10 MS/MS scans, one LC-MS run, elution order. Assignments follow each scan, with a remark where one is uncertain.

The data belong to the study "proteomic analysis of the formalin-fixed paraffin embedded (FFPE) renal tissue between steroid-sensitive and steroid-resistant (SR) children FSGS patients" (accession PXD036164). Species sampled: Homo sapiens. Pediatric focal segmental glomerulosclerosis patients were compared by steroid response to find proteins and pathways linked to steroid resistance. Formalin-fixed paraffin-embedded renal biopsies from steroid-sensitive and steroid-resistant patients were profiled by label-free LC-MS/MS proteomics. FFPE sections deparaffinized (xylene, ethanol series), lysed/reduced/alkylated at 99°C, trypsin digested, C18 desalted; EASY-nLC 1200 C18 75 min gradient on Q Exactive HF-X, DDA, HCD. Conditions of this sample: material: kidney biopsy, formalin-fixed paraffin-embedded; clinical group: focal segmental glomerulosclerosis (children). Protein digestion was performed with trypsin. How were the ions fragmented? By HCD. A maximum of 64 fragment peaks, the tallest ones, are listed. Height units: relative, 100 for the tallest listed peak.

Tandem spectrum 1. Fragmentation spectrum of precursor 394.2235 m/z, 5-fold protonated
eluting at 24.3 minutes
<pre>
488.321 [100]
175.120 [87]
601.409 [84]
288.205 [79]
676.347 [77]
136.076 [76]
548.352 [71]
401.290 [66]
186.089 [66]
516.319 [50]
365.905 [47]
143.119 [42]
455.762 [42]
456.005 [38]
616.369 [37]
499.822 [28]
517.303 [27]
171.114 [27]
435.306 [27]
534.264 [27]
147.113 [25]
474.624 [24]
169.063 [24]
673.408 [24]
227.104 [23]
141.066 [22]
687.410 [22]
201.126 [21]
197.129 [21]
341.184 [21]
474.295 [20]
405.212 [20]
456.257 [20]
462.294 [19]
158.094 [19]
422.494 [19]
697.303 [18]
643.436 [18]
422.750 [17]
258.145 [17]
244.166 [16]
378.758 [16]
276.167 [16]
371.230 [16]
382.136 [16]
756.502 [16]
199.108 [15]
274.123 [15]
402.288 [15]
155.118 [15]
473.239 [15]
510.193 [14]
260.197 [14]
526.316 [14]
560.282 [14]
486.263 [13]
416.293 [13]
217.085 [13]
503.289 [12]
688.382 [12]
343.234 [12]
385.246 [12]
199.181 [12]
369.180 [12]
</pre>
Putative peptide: FDEHQSKPEILNLVK(+14.02)R
Chance of being right: 35%
Annotated peaks: 158.094 y1-NH3; 175.120 y1; 365.905 y9^3; 378.758 y6^2; 416.293 y3; 435.306 y7^2; 499.822 y8^2; 548.352 y9^2; 643.436 y5; 756.502 y6

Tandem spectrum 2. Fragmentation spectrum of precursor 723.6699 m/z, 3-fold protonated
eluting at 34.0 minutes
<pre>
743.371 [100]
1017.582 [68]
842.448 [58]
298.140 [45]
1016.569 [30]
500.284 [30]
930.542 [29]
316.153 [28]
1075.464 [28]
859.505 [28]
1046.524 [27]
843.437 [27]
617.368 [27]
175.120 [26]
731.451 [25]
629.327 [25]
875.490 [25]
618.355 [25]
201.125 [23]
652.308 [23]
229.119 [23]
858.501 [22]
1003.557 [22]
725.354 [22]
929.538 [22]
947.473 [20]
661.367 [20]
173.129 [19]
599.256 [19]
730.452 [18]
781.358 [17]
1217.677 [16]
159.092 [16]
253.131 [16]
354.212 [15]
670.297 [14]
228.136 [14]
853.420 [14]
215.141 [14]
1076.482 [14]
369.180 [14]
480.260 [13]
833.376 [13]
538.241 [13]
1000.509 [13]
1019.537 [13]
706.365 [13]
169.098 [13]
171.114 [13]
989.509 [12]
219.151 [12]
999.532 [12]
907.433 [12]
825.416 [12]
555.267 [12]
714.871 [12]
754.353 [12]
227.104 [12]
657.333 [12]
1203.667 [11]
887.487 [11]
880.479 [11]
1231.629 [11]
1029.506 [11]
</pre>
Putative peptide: APEAWDYGQGFVNEEM(+57.02)IR
Chance of being right: 20%
Alternative assignments: APEAWDYGQGFVNEE(+57.02)MIR [10%]; APEAWDYGQGFVNE(+57.02)EMIR [10%]
Annotated peaks (best match): 159.092 immonium W; 169.098 b2; 175.120 y1; 298.140 b3; 369.180 b4; 555.267 b5; 670.297 b6; 947.473 y7; 1075.464 b10

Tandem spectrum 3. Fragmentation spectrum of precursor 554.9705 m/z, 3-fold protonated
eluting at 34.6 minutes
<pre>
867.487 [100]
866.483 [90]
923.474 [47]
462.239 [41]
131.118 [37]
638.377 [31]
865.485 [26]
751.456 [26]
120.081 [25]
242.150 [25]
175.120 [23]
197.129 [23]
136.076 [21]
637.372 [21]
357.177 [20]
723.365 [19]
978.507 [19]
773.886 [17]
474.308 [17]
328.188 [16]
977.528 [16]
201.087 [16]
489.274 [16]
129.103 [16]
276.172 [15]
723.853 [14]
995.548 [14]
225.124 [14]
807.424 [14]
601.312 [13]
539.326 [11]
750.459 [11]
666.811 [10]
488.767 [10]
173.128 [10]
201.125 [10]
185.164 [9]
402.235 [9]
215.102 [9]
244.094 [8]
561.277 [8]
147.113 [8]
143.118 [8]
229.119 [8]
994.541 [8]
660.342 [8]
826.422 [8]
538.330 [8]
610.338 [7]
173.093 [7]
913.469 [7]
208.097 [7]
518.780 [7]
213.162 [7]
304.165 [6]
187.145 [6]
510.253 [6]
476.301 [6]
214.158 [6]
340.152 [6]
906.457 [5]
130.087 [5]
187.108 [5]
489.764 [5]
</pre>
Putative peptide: EAVLDVIPTDIH(+57.02)QR
Chance of being right: 40%
Annotated peaks: 173.093 a2; 175.120 y1; 201.087 b2; 462.239 y7^2; 510.253 b5-H2O; 518.780 y8^2; 610.338 y4; 826.422 y6; 906.457 y7-NH3; 923.474 y7

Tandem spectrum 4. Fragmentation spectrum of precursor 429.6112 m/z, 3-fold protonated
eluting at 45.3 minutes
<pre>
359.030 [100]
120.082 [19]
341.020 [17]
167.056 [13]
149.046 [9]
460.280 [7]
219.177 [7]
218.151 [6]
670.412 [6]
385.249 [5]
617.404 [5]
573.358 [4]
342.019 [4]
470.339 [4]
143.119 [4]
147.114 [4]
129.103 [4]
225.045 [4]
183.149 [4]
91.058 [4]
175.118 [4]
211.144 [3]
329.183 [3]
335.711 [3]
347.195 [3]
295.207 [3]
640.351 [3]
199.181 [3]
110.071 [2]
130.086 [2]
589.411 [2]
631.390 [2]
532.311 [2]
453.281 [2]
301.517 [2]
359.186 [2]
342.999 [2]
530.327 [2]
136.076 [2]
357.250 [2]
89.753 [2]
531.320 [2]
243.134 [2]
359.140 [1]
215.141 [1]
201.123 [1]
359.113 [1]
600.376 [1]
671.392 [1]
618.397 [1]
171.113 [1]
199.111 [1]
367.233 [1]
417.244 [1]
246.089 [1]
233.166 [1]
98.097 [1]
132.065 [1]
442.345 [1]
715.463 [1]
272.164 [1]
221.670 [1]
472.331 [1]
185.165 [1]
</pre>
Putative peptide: IK(+14.02)TLFPLIEAK
Chance of being right: 85%
Calculated mass: 1285.8010 Da; Share of listed intensity explained: 25%; Source protein: X-ray repair cross-complementing protein 5 (XRCC5, P13010); Residues the ladder does not order: I1-T3
Annotated peaks: 120.082 immonium F; 129.103 y1-H2O; 130.086 y1-NH3; 147.114 y1; 201.123 y2-NH3; 218.151 y2; 329.183 y3-H2O; 335.711 y6^2; 347.195 y3; 357.250 b3; 460.280 y4; 470.339 b4; 573.358 y5; 589.411 a5; 600.376 b5-NH3; 617.404 b5; 670.412 y6

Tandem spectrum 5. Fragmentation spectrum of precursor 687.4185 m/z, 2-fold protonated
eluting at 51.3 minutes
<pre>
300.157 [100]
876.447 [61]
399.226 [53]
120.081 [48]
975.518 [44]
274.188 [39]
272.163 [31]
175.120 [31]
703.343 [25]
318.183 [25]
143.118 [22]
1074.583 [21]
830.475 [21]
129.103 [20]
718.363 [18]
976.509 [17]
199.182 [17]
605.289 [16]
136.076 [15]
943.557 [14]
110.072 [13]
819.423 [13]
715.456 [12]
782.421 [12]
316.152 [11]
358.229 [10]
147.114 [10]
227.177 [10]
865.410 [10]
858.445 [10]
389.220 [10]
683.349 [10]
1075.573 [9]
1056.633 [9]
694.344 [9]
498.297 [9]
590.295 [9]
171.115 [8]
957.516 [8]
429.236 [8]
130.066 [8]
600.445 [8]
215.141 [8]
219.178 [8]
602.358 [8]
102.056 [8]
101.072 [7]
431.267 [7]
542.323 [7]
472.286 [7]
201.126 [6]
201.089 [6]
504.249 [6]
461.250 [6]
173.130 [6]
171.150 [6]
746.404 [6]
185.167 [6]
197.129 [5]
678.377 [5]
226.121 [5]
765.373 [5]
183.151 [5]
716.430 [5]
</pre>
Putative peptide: none found

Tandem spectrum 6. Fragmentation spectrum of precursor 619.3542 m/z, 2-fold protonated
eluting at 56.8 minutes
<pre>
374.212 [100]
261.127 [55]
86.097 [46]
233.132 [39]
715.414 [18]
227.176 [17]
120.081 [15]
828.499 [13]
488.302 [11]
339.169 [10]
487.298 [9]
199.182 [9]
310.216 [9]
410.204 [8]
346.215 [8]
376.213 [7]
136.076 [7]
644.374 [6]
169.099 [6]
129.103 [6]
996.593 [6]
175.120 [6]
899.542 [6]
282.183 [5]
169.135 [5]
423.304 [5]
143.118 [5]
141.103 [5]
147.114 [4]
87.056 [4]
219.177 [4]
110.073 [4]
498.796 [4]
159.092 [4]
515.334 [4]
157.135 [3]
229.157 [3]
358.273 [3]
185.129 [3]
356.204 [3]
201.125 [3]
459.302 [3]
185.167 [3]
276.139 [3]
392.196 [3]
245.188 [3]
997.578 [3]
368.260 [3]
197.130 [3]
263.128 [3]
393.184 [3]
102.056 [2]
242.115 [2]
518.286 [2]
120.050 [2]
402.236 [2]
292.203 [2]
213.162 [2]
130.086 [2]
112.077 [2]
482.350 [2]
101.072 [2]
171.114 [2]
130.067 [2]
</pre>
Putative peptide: (+27.99)-VNPALAELNLR
Chance of being right: 90%
Calculated mass: 1236.6826 Da; Share of listed intensity explained: 27%; Source protein: Ribonuclease inhibitor (RNH1, P13489); Residues the ladder does not order: V1-N2, L8-L10
Annotated peaks: 86.097 immonium L/I; 87.056 immonium N; 102.056 immonium E; 175.120 y1; 242.115 b2; 282.183 internal PAL; 339.169 b3; 392.196 b4-H2O; 393.184 b4-NH3; 410.204 b4; 498.796 y9^2; 515.334 y4; 644.374 y5; 715.414 y6; 828.499 y7; 899.542 y8; 996.593 y9

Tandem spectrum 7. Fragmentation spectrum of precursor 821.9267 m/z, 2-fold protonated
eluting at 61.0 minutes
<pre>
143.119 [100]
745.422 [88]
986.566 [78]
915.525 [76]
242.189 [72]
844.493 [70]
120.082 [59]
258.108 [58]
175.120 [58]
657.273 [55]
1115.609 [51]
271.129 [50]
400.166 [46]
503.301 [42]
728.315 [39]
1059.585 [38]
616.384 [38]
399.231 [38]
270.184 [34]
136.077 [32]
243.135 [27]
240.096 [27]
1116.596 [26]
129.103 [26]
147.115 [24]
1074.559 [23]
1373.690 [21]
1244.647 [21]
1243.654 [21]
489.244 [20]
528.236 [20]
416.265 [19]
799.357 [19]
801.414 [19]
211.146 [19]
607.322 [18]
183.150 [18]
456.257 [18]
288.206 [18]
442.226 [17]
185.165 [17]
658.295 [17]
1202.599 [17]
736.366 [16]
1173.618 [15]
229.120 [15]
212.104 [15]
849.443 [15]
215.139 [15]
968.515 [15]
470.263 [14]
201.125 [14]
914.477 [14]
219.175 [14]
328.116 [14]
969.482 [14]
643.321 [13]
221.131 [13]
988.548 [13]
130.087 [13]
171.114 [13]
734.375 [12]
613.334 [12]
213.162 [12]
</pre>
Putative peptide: (+27.99)-EIEQEAAVELSQLR
Chance of being right: 90%
Calculated mass: 1641.8210 Da; Share of listed intensity explained: 58%; Source protein: Cytochrome b-c1 complex subunit Rieske, mitochondrial (UQCRFS1, P47985); Residues the ladder does not order: E1-I2
Annotated peaks: 143.119 internal AV-CO; 171.114 internal AV; 175.120 y1; 201.125 internal LS; 229.120 internal VE; 243.135 a2; 258.108 internal EQ; 271.129 b2; 288.206 y2; 399.231 y3-NH3; 400.166 b3; 416.265 y3; 503.301 y4; 528.236 b4; 613.334 y11-H2O^2; 616.384 y5; 657.273 b5; 728.315 b6; 745.422 y6; 799.357 b7; 844.493 y7; 915.525 y8; 986.566 y9; 1115.609 y10; 1243.654 y11; 1244.647 y11 M+1

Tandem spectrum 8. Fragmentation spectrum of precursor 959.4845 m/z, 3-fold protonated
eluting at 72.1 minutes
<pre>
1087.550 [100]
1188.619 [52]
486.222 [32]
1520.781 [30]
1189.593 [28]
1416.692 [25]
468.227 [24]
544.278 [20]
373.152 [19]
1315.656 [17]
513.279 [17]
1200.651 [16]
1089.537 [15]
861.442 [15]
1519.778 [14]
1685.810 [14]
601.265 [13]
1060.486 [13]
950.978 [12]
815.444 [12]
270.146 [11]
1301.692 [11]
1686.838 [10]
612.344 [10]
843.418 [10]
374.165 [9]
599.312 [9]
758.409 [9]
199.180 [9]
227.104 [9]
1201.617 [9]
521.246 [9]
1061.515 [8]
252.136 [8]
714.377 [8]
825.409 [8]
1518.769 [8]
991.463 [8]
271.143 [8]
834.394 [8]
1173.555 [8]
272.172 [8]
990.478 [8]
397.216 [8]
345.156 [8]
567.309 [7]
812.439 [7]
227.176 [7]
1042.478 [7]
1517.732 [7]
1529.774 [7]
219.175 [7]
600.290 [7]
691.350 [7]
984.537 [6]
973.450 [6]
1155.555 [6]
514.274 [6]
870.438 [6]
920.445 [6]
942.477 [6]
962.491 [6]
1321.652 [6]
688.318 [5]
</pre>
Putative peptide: LLSMNEMTASLPATTDLPEFFVASYK
Chance of being right: 99%
Calculated mass: 2875.4024 Da; Share of listed intensity explained: 38%; Source protein: Tubulointerstitial nephritis antigen (TINAG, Q9UJW2); Termini: one end was not made by the enzyme; Residues the ladder does not order: S3-E6, M7-A9, S10-L11, P12-A13, V22-A23, S24-K26
Annotated peaks: 199.180 a2; 227.176 b2; 397.216 y3; 544.278 y9^2; 567.309 y5; 688.318 b6; 714.377 y6; 843.418 y15^2; 861.442 y7; 973.450 b9-H2O; 990.478 y8; 991.463 b9; 1060.486 b10-H2O; 1087.550 y9; 1173.555 b11-H2O; 1200.651 y10; 1315.656 y11; 1416.692 y12; 1517.732 y13; 1685.810 y15

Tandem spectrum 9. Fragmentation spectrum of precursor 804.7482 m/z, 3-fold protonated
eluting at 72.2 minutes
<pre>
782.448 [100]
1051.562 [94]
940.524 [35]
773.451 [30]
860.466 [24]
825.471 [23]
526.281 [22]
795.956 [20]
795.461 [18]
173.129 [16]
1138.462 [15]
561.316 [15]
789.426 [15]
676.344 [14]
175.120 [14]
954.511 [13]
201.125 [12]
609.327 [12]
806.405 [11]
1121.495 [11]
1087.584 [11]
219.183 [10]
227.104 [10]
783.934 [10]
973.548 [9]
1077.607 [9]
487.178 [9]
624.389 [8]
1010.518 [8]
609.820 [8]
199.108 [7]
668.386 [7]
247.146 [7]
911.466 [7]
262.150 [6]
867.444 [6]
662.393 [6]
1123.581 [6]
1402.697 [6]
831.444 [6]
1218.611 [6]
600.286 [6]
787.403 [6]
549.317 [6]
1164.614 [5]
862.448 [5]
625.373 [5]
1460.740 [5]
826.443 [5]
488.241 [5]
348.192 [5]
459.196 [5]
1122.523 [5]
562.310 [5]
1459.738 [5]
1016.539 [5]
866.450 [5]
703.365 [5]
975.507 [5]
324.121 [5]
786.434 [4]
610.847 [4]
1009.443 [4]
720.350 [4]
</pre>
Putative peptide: TVFASISM(+15.99)VGPSMNLALDWISR as its M+1 isotope
Chance of being right: 90%
Alternative assignments: TVFASISMVGP(+15.99)SMNLALDWISR as its M+1 isotope [5%]
Calculated mass: 2410.2025 Da; Share of listed intensity explained: 22%; Source protein: Low-density lipoprotein receptor-related protein 2 (LRP2, P98164); Residues the ladder does not order: T1-V2, A4-V9, P11-S12, W19-I20
Annotated peaks (best match): 173.129 a2; 175.120 y1; 201.125 b2; 262.150 y2; 348.192 b3; 561.316 y4; 609.820 y10^2; 676.344 y5; 789.426 y6; 860.466 y7; 973.548 y8; 1087.584 y9; 1218.611 y10; 1402.697 y12; 1459.738 y13; 1460.740 y13 M+1

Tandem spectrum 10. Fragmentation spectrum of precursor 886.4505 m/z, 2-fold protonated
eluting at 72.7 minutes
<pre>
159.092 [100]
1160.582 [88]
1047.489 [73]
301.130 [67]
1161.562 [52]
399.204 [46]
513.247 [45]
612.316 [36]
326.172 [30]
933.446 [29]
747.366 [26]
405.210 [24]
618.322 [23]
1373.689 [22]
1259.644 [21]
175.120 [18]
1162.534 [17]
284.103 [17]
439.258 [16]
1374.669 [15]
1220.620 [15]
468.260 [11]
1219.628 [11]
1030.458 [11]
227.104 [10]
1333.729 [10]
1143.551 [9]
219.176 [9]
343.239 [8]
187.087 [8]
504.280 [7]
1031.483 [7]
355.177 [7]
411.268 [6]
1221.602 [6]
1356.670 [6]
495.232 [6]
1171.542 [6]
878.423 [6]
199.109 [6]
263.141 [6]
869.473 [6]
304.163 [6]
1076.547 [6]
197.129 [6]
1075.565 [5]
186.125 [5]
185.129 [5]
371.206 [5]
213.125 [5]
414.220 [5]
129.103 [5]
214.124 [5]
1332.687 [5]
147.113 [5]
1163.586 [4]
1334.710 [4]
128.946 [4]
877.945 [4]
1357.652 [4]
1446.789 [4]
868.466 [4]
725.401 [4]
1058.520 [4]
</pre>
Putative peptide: (+27.99)-AIWNVINWENVTER
Chance of being right: 90%
Calculated mass: 1770.8689 Da; Share of listed intensity explained: 65%; Source protein: Superoxide dismutase [Mn], mitochondrial (SOD2, P04179); Residues the ladder does not order: A1-I2
Annotated peaks: 159.092 immonium W; 175.120 y1; 185.129 a2; 213.125 b2; 301.130 internal WN; 304.163 y2; 371.206 a3; 399.204 b3; 405.210 y3; 495.232 b4-H2O; 504.280 y4; 513.247 b4; 612.316 b5; 618.322 y5; 725.401 b6; 747.366 y6; 933.446 y7; 1030.458 y8-NH3; 1047.489 y8; 1143.551 y9-NH3; 1160.582 y9; 1259.644 y10; 1356.670 y11-NH3; 1373.689 y11